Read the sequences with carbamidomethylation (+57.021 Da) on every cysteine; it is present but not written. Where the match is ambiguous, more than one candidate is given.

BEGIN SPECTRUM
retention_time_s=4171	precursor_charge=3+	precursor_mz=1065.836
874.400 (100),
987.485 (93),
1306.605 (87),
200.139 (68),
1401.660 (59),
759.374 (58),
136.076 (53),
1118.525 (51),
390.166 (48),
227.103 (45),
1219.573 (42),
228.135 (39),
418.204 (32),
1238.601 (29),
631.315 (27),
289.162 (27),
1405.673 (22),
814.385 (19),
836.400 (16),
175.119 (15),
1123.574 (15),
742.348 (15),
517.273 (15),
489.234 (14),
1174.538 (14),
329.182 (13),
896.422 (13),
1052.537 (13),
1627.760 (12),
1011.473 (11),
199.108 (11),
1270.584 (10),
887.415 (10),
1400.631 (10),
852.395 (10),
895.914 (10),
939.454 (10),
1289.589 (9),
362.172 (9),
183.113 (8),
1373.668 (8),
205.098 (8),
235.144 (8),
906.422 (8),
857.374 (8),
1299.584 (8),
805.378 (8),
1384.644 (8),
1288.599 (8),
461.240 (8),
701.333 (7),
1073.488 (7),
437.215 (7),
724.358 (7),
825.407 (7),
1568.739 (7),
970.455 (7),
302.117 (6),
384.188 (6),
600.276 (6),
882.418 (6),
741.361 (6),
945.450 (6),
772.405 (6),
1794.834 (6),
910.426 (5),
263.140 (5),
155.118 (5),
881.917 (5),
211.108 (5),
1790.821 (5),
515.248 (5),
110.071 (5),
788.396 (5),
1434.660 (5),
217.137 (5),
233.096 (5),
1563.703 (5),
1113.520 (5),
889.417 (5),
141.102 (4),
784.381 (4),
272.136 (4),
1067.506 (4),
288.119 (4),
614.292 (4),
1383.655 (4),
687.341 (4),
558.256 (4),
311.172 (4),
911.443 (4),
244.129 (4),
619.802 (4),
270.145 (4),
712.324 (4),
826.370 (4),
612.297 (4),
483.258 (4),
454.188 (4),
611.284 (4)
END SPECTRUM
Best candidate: NLTGETSVHLADYPEYVSTMIDQNVENR [99%]
Modifications: none
Chemical formula: C136H211N37O50S
Monoisotopic mass: 3194.4826 Da
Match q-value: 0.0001
Residues the ladder does not order: N1-L2, G4-E5, T6-H9, P14-E15
Annotation: y1 (175.119), y2 (289.162), y3 (418.204), y4 (517.273), y5 (631.315), y6 (759.374), y7 (874.400), y8 (987.485), y9 (1118.525), y10 (1219.573), y11 (1306.605), y12 (1405.673), y13 (1568.739), y15 (1794.834), b2 (228.135), b3 (329.182), b5 (515.248), b9 (939.454), b10 (1052.537), b11 (1123.574), b12 (1238.601), b12 2+ (619.802), b13 (1401.660), b13 2+ (701.333), b15 (1627.760), b15 2+ (814.385), b16 (1790.821), b16 2+ (895.914), b17 2+ (945.450), y2-NH3 (272.136), y5-NH3 (614.292), y6-H2O (741.361), y6-NH3 (742.348), y7-NH3 (857.374), y8-NH3 (970.455), y11-H2O (1288.599), y11-NH3 (1289.589), b2-NH3 (211.108), b3-H2O (311.172), b8-H2O (784.381), b13-H2O (1383.655), b13-NH3 (1384.644), b15-H2O 2+ (805.378), a2 (200.139), a13 (1373.668), internal PE-CO (199.108), internal PE (227.103), internal TM (233.096), internal YV-CO (235.144), internal YV (263.140), internal TGE (288.119), internal YPE (390.166), internal HLAD (437.215), internal PEYV (489.234), imm(H) (110.071), imm(Y) (136.076), b16 2+ 13C (896.422)

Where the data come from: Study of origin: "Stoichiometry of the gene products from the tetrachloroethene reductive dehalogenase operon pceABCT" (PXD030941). Organism: Dehalobacter restrictus. Enzymatic digestion was performed using trypsin. Tandem mass spectra were obtained on Orbitrap Exploris 480 by means of HCD fragmentation.